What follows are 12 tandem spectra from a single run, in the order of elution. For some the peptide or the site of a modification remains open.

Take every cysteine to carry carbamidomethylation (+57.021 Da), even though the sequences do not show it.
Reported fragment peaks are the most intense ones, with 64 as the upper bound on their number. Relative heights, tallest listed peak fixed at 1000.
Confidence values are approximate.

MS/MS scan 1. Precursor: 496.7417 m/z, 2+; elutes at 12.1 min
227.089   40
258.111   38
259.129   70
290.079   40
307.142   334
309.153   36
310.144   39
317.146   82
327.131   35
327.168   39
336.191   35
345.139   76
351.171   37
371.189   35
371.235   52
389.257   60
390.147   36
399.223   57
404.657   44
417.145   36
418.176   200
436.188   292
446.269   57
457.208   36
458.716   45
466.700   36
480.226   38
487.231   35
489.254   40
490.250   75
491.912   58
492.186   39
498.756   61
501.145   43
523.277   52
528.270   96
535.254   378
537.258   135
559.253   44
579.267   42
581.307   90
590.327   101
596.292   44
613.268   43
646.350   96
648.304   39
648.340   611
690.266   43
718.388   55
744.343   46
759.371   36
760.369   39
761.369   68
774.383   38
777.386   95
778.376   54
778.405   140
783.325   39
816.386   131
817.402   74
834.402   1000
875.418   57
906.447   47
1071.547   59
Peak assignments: 307.142 = y2; 436.188 = y3; 535.254 = y4; 648.340 = y5; 777.386 = y6; 834.402 = y7; 345.139 = b4; 418.176 = y3-H2O; 259.129 = y4-H2O++; 759.371 = y6-H2O; 816.386 = y7-H2O; 327.131 = b4-H2O; 317.146 = a4; 290.079 = EC internal; 371.189 = AGEI internal; 399.223 = GEIV internal
First choice: SAGEIVECK
Match probability: 0.98
PTMs: only the fixed ones | Molecular formula: C40H69N11O16S | Theoretical neutral mass: 991.4644 Da | Error: +4.4 ppm | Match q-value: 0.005 | Order not shown by the fragments: S1-A2, C8-K9

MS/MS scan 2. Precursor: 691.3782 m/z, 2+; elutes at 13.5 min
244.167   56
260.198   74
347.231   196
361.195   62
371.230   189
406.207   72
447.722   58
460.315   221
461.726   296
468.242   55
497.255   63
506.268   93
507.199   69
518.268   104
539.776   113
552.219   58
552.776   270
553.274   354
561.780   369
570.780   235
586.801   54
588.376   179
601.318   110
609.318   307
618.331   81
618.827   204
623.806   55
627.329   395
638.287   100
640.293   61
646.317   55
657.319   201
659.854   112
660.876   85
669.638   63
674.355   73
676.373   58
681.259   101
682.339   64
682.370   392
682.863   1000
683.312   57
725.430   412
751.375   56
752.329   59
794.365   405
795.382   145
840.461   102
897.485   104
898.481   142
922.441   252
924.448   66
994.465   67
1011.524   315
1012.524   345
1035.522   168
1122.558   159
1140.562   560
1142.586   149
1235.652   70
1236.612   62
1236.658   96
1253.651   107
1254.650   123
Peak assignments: 260.198 = y2; 347.231 = y3; 460.315 = y4; 1011.524 = y9; 506.268 = y9++; 371.230 = b3; 518.268 = b4; 922.441 = b8; 461.726 = b8++; 1035.522 = b9; 1122.558 = b10; 561.780 = b10++; 1235.652 = b11; 618.331 = b11++; 497.255 = y9-H2O++; 552.776 = b10-H2O++; 553.274 = b10-NH3++; 609.318 = b11-H2O++; 682.370 = prec-H2O++; 682.863 = prec-NH3++; 1012.524 = y9 isotope; 1236.658 = b11 isotope
First choice: EKIM(ox)M(ox)TGVLSLK
Match probability: 0.40

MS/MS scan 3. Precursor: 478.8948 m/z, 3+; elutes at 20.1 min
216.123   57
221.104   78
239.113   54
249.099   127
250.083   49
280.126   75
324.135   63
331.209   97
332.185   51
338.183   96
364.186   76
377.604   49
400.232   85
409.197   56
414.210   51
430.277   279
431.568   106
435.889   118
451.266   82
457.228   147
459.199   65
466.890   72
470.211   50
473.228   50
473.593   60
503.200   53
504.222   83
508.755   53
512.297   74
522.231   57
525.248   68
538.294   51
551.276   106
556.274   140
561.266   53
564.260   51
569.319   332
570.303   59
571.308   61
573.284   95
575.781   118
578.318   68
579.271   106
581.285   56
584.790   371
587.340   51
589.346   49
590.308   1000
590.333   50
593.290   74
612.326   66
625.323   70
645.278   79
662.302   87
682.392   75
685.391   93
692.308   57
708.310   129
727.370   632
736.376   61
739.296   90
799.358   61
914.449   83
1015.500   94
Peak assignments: none made
First choice: unidentified

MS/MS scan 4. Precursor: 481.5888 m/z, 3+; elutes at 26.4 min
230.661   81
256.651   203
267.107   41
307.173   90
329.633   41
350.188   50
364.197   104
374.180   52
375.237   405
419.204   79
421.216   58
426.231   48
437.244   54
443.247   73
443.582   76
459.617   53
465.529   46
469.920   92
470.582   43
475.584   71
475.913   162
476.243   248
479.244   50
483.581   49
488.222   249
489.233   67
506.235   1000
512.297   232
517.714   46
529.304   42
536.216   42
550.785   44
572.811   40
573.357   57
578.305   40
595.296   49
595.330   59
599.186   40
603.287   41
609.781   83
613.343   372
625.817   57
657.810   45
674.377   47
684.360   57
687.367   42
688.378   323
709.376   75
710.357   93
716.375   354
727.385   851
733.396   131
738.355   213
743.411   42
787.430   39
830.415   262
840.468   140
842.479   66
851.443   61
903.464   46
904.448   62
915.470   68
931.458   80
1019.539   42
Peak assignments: 613.343 = y5; 307.173 = y5++; 727.385 = y6; 364.197 = y6++; 840.468 = y7; 603.287 = b5; 716.375 = b6; 830.415 = b7; 595.330 = y5-H2O; 709.376 = y6-H2O; 710.357 = y6-NH3; 426.231 = b4-NH3; 625.817 = b11-H2O++; 688.378 = a6; 475.584 = prec-H2O+++; 475.913 = prec-NH3+++
First choice: KISNCLNSHTIR
Match probability: 0.50

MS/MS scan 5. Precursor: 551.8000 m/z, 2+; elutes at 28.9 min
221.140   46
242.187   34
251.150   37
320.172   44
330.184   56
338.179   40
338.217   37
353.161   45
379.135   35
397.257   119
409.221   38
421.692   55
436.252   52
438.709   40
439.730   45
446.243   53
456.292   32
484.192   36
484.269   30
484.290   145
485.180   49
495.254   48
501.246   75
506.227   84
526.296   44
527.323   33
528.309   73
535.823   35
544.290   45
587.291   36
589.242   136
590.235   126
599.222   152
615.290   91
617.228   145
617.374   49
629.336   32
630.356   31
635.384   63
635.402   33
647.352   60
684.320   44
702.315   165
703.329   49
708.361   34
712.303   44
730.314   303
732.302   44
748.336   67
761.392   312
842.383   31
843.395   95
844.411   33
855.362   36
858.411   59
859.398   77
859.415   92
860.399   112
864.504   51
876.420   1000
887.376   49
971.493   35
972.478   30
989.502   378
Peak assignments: 397.257 = y3; 484.290 = y4; 647.352 = y5; 761.392 = y6; 876.420 = y7; 438.709 = y7++; 989.502 = y8; 495.254 = y8++; 843.395 = b7; 242.187 = y2-H2O; 629.336 = y5-H2O; 858.411 = y7-H2O; 859.398 = y7-NH3; 971.493 = y8-H2O; 972.478 = y8-NH3; 251.150 = HL internal; 320.172 = SHL-H2O internal; 338.179 = SHL internal; 501.246 = YSHL internal
First choice: ILDNYSHLK
Match probability: 0.99
PTMs: none | Molecular formula: C50H79N13O15 | Theoretical neutral mass: 1101.5819 Da | Error: +3.3 ppm | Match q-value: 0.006 | Order not shown by the fragments: L8-K9

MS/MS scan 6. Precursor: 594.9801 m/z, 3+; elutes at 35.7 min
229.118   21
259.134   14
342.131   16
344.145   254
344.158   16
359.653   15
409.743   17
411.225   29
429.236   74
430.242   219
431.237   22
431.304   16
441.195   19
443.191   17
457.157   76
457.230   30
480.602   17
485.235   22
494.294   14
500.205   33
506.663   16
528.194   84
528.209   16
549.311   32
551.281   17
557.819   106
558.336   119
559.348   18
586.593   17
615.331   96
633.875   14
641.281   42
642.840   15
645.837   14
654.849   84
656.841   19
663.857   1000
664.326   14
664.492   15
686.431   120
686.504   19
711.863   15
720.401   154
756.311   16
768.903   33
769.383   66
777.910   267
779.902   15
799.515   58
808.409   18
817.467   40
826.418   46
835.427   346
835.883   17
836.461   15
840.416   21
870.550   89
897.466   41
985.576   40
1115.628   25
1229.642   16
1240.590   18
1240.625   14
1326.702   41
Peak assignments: 1326.702 = y11; 663.857 = y11++; 720.401 = y12++; 480.602 = y12+++; 777.910 = y13++; 229.118 = b2; 344.145 = b3; 457.230 = b4; 835.427 = b7; 654.849 = y11-H2O++; 768.903 = y13-H2O++; 826.418 = y14-H2O++; 429.236 = a4
First choice: IDDLKSYVNQLFEAK
Match probability: 0.50

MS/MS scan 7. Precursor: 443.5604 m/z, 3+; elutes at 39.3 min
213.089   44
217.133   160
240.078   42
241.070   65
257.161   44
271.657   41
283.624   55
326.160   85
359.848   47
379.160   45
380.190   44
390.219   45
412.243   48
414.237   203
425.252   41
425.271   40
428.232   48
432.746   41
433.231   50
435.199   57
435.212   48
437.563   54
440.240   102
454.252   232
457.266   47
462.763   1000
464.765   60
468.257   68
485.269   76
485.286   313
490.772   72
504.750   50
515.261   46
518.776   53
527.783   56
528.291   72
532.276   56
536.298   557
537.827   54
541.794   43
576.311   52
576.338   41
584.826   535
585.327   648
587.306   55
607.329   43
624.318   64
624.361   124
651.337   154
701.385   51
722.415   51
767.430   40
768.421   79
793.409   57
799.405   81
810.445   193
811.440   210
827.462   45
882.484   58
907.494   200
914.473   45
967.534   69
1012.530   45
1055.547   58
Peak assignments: 485.286 = y4; 827.462 = y6; 414.237 = y6++; 462.763 = y7++; 536.298 = y8++; 584.826 = y9++; 390.219 = y9+++; 257.161 = y2-NH3; 468.257 = y4-NH3; 624.361 = y5-NH3; 810.445 = y6-NH3; 907.494 = y7-NH3; 454.252 = y7-NH3++; 527.783 = y8-NH3++; 576.311 = y9-NH3++; 240.078 = b2-H2O; 437.563 = prec-H2O+++; 440.240 = PWR internal; 651.337 = PWRPN internal; 585.327 = y9++ isotope
First choice: CPFPWRPNVR
Match probability: 0.98
PTMs: only the fixed ones | Molecular formula: C61H89N19O13S | Theoretical neutral mass: 1327.6608 Da | Error: -1.1 ppm | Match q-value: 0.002 | Order not shown by the fragments: W5-R6, P7-R10

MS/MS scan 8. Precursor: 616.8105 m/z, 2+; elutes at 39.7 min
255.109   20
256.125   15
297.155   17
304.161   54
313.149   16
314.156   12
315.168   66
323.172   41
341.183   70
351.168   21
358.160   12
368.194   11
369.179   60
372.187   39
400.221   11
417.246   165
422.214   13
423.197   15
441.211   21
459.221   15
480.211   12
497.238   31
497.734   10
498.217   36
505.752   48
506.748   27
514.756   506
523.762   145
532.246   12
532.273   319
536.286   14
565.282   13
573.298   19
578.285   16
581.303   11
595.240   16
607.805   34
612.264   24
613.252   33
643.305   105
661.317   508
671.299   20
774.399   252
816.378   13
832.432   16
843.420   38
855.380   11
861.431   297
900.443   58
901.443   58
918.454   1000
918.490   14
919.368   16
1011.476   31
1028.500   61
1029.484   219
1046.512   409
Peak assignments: 304.161 = y2; 417.246 = y3; 532.273 = y4; 661.317 = y5; 774.399 = y6; 918.454 = y8; 315.168 = b3; 459.221 = b5; 816.378 = b8; 400.221 = y3-NH3; 643.305 = y5-H2O; 900.443 = y8-H2O; 297.155 = b3-H2O; 441.211 = b5-H2O; 607.805 = prec-H2O++; 358.160 = LED internal; 901.443 = y8-H2O isotope
First choice: KADSGLEDIER
Match probability: 0.70

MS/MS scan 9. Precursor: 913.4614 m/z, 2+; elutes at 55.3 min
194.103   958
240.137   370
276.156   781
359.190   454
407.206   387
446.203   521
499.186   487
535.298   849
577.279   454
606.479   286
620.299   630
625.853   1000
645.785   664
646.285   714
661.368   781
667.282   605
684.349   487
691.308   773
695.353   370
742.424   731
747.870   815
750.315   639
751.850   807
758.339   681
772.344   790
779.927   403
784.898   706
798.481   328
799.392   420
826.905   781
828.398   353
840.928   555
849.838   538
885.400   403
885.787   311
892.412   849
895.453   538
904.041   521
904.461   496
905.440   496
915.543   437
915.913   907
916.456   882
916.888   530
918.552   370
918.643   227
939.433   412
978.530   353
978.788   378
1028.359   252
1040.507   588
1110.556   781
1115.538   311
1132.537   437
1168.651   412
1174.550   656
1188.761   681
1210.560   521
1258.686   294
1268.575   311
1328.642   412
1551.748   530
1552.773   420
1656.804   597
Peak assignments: none made
First choice: none found

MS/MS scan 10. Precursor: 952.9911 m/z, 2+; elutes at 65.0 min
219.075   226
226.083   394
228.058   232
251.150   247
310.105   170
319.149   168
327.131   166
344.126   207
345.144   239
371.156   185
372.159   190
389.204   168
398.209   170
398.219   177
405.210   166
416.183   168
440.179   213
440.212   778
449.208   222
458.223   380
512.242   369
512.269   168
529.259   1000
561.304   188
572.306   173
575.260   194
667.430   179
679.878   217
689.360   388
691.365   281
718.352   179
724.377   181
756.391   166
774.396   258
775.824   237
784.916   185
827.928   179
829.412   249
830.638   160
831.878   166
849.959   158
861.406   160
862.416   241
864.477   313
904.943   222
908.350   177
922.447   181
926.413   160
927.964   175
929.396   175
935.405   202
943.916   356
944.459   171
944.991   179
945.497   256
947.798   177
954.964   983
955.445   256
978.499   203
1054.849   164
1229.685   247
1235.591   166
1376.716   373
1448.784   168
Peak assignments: none made
First choice: none found

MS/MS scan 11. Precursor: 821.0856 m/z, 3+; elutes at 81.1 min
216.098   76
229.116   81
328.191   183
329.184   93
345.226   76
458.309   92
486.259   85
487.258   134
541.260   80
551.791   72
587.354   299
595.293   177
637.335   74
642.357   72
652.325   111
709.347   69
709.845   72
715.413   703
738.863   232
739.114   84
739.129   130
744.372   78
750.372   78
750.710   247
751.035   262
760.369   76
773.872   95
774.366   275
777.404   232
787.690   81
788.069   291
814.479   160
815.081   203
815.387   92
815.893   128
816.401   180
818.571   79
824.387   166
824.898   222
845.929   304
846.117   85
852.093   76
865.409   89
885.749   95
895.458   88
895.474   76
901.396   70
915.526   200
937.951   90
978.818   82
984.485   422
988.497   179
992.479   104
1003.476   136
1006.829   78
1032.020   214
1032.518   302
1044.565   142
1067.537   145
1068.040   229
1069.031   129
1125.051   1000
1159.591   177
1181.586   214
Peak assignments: none made
First choice: no confident match

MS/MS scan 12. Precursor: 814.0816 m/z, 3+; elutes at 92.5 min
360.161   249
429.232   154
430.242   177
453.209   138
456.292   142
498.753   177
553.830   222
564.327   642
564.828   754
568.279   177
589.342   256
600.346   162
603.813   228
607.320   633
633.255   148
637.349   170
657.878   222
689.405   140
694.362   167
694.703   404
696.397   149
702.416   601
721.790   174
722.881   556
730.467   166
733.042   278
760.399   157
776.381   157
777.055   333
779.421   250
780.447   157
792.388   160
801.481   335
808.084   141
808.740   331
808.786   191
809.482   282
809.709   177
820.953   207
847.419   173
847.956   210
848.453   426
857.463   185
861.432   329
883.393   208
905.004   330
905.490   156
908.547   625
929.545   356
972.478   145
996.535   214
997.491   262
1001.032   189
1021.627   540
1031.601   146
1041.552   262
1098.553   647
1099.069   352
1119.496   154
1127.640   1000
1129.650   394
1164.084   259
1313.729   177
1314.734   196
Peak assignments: none made
First choice: not identified

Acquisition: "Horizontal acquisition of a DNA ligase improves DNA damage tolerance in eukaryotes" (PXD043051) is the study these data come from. This one is from Adineta vaga. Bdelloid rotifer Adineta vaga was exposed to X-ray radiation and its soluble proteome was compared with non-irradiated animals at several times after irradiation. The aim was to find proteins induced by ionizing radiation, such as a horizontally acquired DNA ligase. Recorded for this sample: material: whole animal soluble protein extract. The peptides come from proteins digested with trypsin. Instrument: timsTOF Pro.